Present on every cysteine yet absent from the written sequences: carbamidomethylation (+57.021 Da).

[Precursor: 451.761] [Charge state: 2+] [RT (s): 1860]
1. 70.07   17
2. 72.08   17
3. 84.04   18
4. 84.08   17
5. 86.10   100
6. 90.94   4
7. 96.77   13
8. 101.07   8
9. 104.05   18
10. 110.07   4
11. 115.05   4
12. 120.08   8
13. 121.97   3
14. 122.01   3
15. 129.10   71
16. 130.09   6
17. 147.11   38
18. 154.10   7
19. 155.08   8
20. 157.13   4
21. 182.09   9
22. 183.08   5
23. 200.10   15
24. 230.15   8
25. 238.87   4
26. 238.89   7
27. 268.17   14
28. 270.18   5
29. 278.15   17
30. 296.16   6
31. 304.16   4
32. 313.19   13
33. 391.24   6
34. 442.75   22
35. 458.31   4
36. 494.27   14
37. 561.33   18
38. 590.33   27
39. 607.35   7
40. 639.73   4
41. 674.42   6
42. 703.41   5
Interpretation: QAIAQLMK
Probability correct: 99%
PTMs: none; Chemical formula: C39H71N11O11S; Share of listed intensity explained: 72%; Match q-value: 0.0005; Protein match: Bile acid-CoA:amino acid N-acyltransferase (Baat, Q63276); Observed mass: 901.507 Da; Order taken from the database: Q1-A2, A4-Q5
Peak assignments: 147.11 = y1+; 278.15 = y2+; 391.24 = y3+; 590.33 = y5+; 703.41 = y6+; 200.10 = b2+; 313.19 = b3+; 129.10 = y1-H2O+; 130.09 = y1-NH3+; 182.09 = b2-H2O+; 183.08 = b2-NH3+; 296.16 = b3-NH3+; 494.27 = b5-H2O+; 607.35 = b6-H2O+; 101.07 = a1+; 442.75 = precursor-H2O++; 84.04 = Imm-Q-NH3; 84.08 = Imm-K-NH3; 86.10 = Imm-L/I; 104.05 = Imm-M

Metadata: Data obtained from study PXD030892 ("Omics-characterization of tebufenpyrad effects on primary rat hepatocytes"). The sample was sourced from Rattus norvegicus. Enzyme used for proteolysis: trypsin. The peptides were measured on Q Exactive.